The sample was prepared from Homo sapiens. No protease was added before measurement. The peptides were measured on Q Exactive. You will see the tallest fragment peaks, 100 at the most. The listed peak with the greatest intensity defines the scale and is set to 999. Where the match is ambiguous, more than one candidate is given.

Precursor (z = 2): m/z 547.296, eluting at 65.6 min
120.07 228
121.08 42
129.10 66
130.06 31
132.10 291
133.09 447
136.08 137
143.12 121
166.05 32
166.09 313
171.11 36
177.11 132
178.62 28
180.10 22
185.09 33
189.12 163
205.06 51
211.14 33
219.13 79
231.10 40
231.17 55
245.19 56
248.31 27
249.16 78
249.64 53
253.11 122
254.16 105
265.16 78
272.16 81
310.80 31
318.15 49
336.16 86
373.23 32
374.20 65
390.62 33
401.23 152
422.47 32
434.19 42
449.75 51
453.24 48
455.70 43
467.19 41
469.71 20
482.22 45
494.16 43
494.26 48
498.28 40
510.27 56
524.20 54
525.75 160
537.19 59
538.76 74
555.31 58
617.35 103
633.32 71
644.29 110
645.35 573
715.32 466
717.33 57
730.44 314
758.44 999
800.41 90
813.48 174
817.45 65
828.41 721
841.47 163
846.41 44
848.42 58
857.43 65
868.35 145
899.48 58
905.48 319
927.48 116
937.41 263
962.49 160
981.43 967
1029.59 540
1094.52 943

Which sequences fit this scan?
RPFPFLM(+15.99)GL
P(correct): 99%

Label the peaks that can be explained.
y1 = 132.10, y2 = 189.12, y3 = 336.16, b2 = 254.16, b3 = 401.23, b4 = 498.28, b4^2 = 249.64, b5 = 645.35, b6 = 758.44, b7 = 905.48, b7^2 = 453.24, b8 = 962.49, y2-18 = 171.11, y3-64 = 272.16, y3-18 = 318.15, b7-64 = 841.47, a3 = 373.23, a5 = 617.35, a6 = 730.44

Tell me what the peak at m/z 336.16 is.
m/z 336.16 is assigned as y3, that is, the last 3 residues (MGL), charge 1+.

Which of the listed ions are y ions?
y1, y2 and y3.

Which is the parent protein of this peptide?
Nuclear body protein SP140 (SP140, Q13342), residues 59 to 67.

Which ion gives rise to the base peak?
Peak m/z 758.44 -> b6: the first 6 residues (RPFPFL), charge 1+.